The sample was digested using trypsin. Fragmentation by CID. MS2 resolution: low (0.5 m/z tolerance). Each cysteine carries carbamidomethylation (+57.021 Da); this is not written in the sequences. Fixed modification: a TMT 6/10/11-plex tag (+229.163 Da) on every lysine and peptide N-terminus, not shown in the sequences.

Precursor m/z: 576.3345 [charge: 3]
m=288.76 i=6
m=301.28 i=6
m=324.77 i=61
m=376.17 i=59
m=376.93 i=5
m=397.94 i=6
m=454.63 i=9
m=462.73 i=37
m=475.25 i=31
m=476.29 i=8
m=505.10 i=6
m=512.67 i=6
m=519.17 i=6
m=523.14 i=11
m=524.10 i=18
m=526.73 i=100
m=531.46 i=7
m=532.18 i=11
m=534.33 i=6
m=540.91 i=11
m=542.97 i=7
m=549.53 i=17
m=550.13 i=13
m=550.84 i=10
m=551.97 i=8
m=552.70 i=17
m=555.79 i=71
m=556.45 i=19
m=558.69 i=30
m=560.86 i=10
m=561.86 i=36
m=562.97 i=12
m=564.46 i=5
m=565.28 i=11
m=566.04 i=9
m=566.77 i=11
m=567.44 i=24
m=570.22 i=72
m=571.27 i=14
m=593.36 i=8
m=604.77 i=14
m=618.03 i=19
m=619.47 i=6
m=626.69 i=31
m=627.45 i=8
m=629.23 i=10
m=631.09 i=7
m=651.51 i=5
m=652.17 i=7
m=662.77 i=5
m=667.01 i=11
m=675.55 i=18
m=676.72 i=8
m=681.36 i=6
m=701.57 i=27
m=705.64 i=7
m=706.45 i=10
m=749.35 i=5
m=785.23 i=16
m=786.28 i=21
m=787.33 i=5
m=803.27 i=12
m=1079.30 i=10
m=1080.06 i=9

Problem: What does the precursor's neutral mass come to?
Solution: 1725.982 Da, which is the difference m/z − 1.00728 multiplied by 3.

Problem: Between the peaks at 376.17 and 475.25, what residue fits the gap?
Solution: A difference of 99.08 is observed; it matches valine (V), residue mass 99.07.

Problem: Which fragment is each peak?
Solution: 376.17 y1 +K | 475.25 y2 +V | 288.76 y3++ +T | 675.55 y4 +V | 803.27 y5 +Q | 324.77 b3++ +RFD | 462.73 b5++ +FE | 526.73 b6++ +Q | 626.69 b8++ +VT | 567.44 b7-H2O++ | 570.22 precursor-H2O+++ | 476.29 y2 isotope | 676.72 y4 isotope

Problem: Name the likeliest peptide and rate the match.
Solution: RFDFEQVTVK (confident)

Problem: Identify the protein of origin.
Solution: Microprocessor complex subunit DGCR8 (Dgcr8, Q9EQM6), residues 447 to 456.

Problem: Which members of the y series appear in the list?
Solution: y1, y2, y3, y4 and y5.

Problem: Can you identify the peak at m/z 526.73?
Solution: The annotation at m/z 526.73 is b6++, which stands for the first 6 residues (RFDFEQ), charge 2+.